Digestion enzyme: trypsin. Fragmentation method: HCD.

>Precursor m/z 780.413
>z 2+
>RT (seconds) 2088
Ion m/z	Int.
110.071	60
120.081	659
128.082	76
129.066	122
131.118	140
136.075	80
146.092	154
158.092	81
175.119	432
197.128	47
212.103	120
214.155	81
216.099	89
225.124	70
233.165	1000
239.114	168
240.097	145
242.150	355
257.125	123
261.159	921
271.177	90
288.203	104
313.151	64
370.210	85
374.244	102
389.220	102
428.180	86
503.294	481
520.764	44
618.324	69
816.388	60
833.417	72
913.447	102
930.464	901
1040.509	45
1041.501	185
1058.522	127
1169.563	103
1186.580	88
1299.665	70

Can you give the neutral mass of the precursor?
By the relation M = (m/z − 1.00728) × 2, M is 1558.811 Da.

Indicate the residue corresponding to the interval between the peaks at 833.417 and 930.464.
They sit 97.047 apart, and that matches proline (P) (residue mass 97.053).

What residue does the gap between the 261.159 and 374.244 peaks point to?
A residue mass of 113.084, that of leucine or isoleucine (L/I), matches the observed gap of 113.085.

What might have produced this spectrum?
IFLQQPNTDSQLR
Confidence: 0.99

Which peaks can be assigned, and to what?
* 233.165 = a(2)
* 261.159 = b(2)
* 930.464 = y(8)
* 120.081 = F immonium
* 503.294 = y(4)
* 175.119 = y(1)
* 242.150 = internal LQ
* 1041.501 = y(9)-NH3
* 1058.522 = y(9)
* 257.125 = internal QQ
* 212.103 = internal PN
* 288.203 = y(2)
* 1169.563 = y(10)-NH3
* 389.220 = internal FLQ
* 374.244 = b(3)
* 271.177 = y(2)-NH3
* 216.099 = internal NT
* 1186.580 = y(10)
* 428.180 = internal PNTD
* 370.210 = internal LQQ
* 158.092 = y(1)-NH3
* 214.155 = internal LQ-CO
* 833.417 = y(7)
* 1299.665 = y(11)
* 618.324 = y(5)
* 313.151 = internal PNT
* 816.388 = y(7)-NH3
* 1040.509 = b(9)-NH3
* 520.764 = y(9)-H2O^2